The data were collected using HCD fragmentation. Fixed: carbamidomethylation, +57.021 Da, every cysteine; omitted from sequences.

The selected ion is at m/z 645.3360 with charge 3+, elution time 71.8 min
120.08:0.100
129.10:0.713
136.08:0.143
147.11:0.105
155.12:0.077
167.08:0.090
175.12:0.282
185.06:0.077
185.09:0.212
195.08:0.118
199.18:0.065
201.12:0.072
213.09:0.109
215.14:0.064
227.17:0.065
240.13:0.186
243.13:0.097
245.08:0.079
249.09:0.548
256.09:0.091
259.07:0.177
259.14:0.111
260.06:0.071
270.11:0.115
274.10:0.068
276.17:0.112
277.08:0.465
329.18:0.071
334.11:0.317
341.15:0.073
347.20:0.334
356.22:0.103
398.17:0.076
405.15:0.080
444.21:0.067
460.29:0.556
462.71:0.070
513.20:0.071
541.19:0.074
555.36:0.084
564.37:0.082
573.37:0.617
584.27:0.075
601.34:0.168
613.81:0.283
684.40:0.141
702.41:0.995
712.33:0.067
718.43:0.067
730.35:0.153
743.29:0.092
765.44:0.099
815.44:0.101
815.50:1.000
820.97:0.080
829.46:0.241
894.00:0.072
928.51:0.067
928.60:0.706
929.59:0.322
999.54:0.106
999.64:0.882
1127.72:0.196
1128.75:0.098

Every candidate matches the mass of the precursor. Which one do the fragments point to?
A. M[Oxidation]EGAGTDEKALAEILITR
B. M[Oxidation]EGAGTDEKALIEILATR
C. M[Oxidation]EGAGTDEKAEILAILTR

Selected: B, M[Oxidation]EGAGTDEKALIEILATR. Matched b and y ions stand at 11 for A, 13 for B and 11 for C.

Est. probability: 0.99
Annotation: y1+ (175.12) | y2+ (276.17) | y3+ (347.20) | y4+ (460.29) | y5+ (573.37) | y6+ (702.41) | y7+ (815.50) | y10+ (1127.72) | y10++ (564.37) | y16++ (829.46) | b2+ (277.08) | b3+ (334.11) | b4+ (405.15) | y2-NH3+ (259.14) | y5-H2O+ (555.36) | y6-H2O+ (684.40) | b2-CH4SO+ (213.09) | b2-H2O+ (259.07) | b3-CH4SO+ (270.11) | b4-CH4SO+ (341.15) | b5-CH4SO+ (398.17) | a2+ (249.09) | internal LI-CO (199.18) | internal IE-CO (215.14) | internal LI (227.17) | internal IE (243.13) | internal DE (245.08) | internal GTD-H2O (256.09) | internal GTD (274.10) | internal EKA (329.18) | internal LIE (356.22) | internal DEKA (444.21)